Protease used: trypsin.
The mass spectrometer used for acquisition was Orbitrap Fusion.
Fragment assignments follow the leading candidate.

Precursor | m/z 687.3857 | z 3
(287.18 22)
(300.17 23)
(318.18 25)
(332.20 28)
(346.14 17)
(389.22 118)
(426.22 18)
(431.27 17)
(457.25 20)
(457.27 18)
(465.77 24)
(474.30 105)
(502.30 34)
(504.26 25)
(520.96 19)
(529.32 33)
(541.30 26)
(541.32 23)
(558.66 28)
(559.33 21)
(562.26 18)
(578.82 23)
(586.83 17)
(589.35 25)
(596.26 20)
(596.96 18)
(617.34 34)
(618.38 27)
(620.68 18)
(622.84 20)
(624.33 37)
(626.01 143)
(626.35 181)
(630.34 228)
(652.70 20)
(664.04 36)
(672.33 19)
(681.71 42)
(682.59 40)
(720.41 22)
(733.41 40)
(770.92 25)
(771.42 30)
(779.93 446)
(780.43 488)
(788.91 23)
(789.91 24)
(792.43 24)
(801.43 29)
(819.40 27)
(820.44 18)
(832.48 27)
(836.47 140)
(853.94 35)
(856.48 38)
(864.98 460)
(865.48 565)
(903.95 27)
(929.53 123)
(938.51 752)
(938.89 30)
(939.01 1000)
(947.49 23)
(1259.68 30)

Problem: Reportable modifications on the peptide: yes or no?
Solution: No modification to report.

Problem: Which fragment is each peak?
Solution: 300.17: int(IW), 332.20: b3, 389.22: b4, 431.27: int(LFGI), 474.30: a5, 502.30: b5, 504.26: int(FGIW), 529.32: y9(2+), 586.83: y10(2+), 618.38: y5, 626.01: y16(3+), 626.35: y16(3+) iso1, 630.34: y11(2+), 681.71: prec-NH3(3+), 733.41: y6, 770.92: y13-H2O(2+), 771.42: y13-NH3(2+), 779.93: y13(2+), 780.43: y13(2+) iso1, 832.48: y7, 836.47: y14(2+), 864.98: y15(2+), 865.48: y15(2+) iso1, 929.53: y8, 938.51: y16(2+), 939.01: y16(2+) iso1, 1259.68: y11

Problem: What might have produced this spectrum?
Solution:
* ALFGIWLSDKPVDETLKK, probability 99%